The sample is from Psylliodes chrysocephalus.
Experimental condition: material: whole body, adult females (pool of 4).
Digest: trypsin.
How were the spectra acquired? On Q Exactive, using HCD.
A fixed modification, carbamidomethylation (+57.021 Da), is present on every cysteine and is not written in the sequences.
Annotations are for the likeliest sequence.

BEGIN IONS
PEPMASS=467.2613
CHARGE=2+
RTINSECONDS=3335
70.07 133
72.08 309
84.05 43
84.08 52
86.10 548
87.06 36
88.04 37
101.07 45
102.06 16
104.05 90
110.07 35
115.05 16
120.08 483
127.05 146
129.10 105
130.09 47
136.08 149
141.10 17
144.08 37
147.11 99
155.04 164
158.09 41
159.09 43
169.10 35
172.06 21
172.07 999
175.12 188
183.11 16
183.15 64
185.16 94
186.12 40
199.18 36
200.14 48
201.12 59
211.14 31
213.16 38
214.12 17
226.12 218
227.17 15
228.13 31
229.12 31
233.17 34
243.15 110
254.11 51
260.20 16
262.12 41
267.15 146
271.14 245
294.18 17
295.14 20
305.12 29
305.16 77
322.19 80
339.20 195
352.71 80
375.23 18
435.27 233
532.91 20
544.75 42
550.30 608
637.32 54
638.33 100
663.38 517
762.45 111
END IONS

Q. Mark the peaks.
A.
175.12: y1 +R
322.19: y2 +F
435.27: y3 +L
550.30: y4 +D
663.38: y5 +L
762.45: y6 +V
172.07: b2 +GN
271.14: b3 +V
158.09: y1-NH3
305.16: y2-NH3
155.04: b2-NH3
254.11: b3-NH3
144.08: a2
243.15: a3
185.16: internal VL-CO
186.12: internal NV-CO
201.12: internal LD-CO
213.16: internal VL
214.12: internal NV
229.12: internal LD
72.08: immonium V
86.10: immonium L/I
87.06: immonium N
88.04: immonium D
120.08: immonium F

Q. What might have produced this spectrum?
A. GNVLDLFR
Confidence: 99%
Also possible: none found

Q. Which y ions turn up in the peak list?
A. y1, y2, y3, y4, y5 and y6.